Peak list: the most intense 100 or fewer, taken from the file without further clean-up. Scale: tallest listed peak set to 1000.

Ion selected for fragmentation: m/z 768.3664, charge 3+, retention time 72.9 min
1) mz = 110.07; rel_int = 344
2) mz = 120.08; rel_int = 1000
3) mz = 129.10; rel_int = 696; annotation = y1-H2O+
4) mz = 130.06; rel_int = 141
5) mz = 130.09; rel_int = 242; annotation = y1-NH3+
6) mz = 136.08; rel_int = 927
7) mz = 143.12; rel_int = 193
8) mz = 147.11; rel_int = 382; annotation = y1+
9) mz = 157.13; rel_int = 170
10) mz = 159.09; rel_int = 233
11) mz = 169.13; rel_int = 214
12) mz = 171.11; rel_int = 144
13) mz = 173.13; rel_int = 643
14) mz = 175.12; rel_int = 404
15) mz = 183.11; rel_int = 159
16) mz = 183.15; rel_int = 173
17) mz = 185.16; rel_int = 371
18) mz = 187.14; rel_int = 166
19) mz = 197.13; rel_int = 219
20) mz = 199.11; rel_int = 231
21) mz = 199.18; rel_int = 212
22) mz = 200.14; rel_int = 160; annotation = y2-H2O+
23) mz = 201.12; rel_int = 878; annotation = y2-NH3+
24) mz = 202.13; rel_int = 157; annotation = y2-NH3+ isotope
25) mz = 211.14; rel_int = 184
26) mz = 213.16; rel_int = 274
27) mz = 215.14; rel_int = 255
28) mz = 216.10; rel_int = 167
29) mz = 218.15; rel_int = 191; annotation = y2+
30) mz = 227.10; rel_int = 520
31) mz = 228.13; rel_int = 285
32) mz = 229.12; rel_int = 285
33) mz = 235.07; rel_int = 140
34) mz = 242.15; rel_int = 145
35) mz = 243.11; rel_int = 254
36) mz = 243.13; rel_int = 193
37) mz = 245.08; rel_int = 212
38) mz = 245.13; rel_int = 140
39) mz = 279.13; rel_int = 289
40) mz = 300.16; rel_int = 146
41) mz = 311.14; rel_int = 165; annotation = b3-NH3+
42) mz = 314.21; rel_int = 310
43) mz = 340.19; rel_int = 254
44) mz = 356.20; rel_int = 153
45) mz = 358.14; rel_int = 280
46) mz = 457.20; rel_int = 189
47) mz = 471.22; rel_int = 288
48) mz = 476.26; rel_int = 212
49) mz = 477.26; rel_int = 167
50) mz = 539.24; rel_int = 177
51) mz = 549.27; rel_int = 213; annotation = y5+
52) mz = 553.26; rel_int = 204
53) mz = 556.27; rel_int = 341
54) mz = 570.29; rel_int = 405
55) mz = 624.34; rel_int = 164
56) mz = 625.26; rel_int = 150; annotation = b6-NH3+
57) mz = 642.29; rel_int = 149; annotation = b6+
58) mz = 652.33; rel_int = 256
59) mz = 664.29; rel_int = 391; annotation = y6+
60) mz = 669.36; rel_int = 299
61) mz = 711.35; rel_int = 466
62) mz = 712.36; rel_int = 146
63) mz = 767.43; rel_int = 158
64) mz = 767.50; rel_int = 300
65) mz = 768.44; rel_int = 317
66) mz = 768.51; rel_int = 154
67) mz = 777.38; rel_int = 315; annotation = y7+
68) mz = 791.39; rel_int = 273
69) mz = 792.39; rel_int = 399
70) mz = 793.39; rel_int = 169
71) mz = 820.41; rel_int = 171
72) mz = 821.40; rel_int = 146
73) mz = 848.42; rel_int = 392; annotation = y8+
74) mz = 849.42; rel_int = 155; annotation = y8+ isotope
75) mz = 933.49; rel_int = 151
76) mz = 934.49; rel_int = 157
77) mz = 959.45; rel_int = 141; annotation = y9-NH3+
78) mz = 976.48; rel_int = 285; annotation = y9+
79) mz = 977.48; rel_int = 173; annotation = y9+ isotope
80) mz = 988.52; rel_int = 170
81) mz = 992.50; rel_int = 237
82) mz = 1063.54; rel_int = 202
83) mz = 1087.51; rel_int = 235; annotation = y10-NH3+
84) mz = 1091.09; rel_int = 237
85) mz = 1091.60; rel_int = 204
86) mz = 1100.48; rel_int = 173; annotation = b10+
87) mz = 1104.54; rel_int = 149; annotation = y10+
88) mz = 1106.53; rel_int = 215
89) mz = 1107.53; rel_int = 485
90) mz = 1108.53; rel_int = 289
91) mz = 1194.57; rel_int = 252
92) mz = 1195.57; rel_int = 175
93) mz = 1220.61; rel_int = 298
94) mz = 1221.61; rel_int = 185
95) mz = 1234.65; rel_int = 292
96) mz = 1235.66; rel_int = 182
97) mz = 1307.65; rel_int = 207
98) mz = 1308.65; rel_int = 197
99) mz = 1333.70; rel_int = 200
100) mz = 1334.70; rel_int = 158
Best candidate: QAQGQELTDEVQQAIDAMEAK
Estimated confidence: 99%
Monoisotopic mass: 2302.0747 Da | Precursor error: +1.2 ppm | Explained intensity: 22% | Bond coverage: 10 of 20 | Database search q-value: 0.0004 | Neutral mass: 2302.077 Da | Order taken from the database: Q1-E6, L7-E10, A17-E19

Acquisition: Peptides were produced with trypsin as the protease. Fragmentation by HCD; spectra measured on Orbitrap Exploris 480.